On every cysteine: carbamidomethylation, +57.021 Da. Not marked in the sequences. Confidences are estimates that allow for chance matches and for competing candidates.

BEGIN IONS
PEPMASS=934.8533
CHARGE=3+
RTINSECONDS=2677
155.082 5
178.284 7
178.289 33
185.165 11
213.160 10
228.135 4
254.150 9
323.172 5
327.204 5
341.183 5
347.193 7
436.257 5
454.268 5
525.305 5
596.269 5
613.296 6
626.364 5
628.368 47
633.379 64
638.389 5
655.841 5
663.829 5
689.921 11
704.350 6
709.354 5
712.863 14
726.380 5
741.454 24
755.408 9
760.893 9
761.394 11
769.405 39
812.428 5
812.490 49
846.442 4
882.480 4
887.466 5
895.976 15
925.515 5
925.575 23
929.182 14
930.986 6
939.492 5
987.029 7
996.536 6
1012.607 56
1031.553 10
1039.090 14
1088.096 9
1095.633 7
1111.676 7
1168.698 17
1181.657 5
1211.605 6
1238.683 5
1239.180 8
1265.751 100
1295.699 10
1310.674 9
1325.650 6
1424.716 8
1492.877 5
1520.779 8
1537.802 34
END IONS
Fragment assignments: [(347.193, "y3 +AEK"), (628.368, "y6 +PAL"), (741.454, "y7 +L"), (812.490, "y8 +A"), (925.575, "y9 +I"), (1012.607, "y10 +S"), (1111.676, "y11 +V"), (1168.698, "y12 +G"), (1265.751, "y13 +P"), (633.379, "y13^2"), (689.921, "y14^2 +L"), (1492.877, "y15 +N"), (1039.090, "y21^2"), (1095.633, "y22^2 +L"), (1181.657, "y24^2 +GD"), (1238.683, "y25^2 +N"), (1295.699, "y26^2 +N"), (213.160, "b2 +VL"), (327.204, "b3 +N"), (613.296, "b6 +NGD"), (726.380, "b7 +L"), (1211.605, "b12"), (1310.674, "b13 +V"), (655.841, "b13^2"), (1424.716, "b14 +N"), (712.863, "b14^2"), (1537.802, "b15 +L"), (769.405, "b15^2"), (846.442, "b17^2 +PG"), (895.976, "b18^2 +V"), (939.492, "b19^2 +S"), (1031.553, "b21^2 +IA"), (1088.096, "b22^2 +L"), (596.269, "b6-NH3"), (709.354, "b7-NH3"), (704.350, "b14-NH3^2"), (1520.779, "b15-NH3"), (760.893, "b15-NH3^2"), (887.466, "b18-NH3^2"), (930.986, "b19-NH3^2"), (987.029, "b20-H2O^2"), (185.165, "a2"), (929.182, "p-NH3^3"), (155.082, "int. PG"), (228.135, "int. LN"), (254.150, "int. PGV"), (341.183, "int. PGVS"), (454.268, "int. PGVSI"), (525.305, "int. PGVSIA"), (761.394, "b15-NH3^2 M+1"), (1239.180, "y25^2 M+1")]
Likeliest peptide: VLNNGDLGENKGVNLPGVSIALPALAEK [99%]
Molecular formula: C123H208N34O40 | Calculated monoisotopic mass: 2801.5287 Da | Mass error: +3.3 ppm | Share of listed intensity explained: 88% | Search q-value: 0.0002 | Protein's organism: Escherichia coli | Observed mass: 2801.538 Da

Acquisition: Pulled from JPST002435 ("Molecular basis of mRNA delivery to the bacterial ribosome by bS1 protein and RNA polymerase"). Sample: Escherichia coli. Conditions of this sample: fraction: peptide SEC fraction 6. Protein cleavage by trypsin. MS instrument: Orbitrap Fusion Lumos | fragmentation: HCD.